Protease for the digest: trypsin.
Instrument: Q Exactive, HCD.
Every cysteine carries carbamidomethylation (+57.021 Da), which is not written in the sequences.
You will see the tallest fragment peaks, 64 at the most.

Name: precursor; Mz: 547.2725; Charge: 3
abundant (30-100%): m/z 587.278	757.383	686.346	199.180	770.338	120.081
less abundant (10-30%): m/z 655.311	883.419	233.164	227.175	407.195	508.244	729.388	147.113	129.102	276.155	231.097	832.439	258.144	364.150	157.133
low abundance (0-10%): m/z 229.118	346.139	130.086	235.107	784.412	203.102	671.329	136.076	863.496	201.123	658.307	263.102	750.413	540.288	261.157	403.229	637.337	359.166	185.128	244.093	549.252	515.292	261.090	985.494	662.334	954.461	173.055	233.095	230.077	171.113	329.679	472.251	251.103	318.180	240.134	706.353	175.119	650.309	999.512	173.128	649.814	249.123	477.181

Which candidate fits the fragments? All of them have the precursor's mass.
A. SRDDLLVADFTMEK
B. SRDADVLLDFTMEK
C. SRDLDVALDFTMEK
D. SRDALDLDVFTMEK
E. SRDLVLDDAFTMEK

C, that is, SRDLDVALDFTMEK. The matched b and y ions number 9 for A, 10 for B, 14 for C, 8 for D and 8 for E.

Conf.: 99%
Fragment ions:
120.081  immonium F
129.102  y1-H2O+
130.086  y1-NH3+
147.113  y1+
157.133  int AL-CO
171.113  int VA
185.128  int AL
201.123  int DL-CO
229.118  int DL
233.095  int TM
235.107  int DF-CO
249.123  int FT
258.144  y2-H2O+
261.090  int ME
263.102  int DF
276.155  y2+
346.139  int DFT-H2O
359.166  b3+
364.150  int DFT
407.195  y3+
472.251  b4+
508.244  y4+
587.278  b5+
655.311  y5+
686.346  b6+
729.388  a7+
757.383  b7+
770.338  y6+
883.419  y7+
954.461  y8+
985.494  b9+